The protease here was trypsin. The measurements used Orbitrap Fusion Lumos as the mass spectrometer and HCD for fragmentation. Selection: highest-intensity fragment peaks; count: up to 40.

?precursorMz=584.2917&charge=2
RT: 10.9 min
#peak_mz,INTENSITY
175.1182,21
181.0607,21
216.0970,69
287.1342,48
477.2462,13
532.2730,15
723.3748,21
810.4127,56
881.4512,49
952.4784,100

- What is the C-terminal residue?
  That is arginine (R).

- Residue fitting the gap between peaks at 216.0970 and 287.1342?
  The gap is 71.0372, which matches alanine (A), residue mass 71.0371.

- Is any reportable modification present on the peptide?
  Nope.

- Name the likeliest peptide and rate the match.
  #1 SQAASYGEAKR: firm

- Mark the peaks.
  y1	175.1182
b2	216.0970
b3	287.1342
y6	723.3748
y7	810.4127
y8	881.4512
y9	952.4784